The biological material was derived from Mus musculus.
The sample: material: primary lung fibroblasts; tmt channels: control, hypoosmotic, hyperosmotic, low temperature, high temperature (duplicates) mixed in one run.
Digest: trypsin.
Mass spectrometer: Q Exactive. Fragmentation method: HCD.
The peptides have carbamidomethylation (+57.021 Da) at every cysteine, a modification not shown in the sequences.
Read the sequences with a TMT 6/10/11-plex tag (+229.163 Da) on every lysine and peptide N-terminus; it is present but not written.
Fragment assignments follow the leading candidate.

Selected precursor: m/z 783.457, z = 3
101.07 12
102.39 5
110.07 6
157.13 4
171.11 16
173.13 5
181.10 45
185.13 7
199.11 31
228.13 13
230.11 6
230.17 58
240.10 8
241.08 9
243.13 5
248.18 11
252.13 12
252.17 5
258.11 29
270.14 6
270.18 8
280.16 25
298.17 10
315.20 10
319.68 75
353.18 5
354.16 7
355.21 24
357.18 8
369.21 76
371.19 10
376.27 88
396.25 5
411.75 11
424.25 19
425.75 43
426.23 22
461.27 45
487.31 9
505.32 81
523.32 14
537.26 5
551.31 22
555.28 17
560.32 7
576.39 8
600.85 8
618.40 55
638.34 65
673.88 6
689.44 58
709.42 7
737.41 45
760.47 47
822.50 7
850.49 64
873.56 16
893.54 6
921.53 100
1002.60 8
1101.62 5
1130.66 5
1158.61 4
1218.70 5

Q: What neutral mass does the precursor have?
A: From (m/z − 1.00728) × 3 we get 2347.349 Da.

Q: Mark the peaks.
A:
ion	m/z
y1 +K	376.27
y2 +E	505.32
y3 +L	618.40
y4 +A	689.44
y5 +A	760.47
y6 +L	873.56
y7 +E	1002.60
y8 +Q	1130.66
b2 +GH	424.25
b3 +V	523.32
b4 +D	638.34
b4^2	319.68
b5 +V	737.41
b5^2	369.21
b6 +L	850.49
b6^2	425.75
b7 +A	921.53
b7^2	461.27
b9^2 +PT	560.32
b10 +V	1218.70
b11^2 +Q	673.88
y2-H2O	487.31
b9-H2O	1101.62
b9-H2O^2	551.31
b10-H2O^2	600.85
a2	396.25
a5	709.42
a6	822.50
a7	893.54
internal LA-CO	157.13
internal PT-CO	171.11
internal PT-H2O	181.10
internal LA	185.13
internal PT	199.11
internal VQ	228.13
internal QE-CO	230.11
internal QE-H2O	240.10
internal EL	243.13
internal APT-H2O	252.13
internal QE	258.11
internal APT	270.14
internal PTV-H2O	280.16
internal PTV	298.17
internal QEL-H2O	353.18
internal VQE	357.18
internal QEL	371.19
internal PTVQ	426.23
internal PTVQE	555.28
Imm-Q	101.07
Imm-H	110.07
tag ion	230.17

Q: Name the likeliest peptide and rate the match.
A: GHVDVLAPTVQELAALEK
Assignment confidence: very high

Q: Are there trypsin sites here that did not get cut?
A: Zero.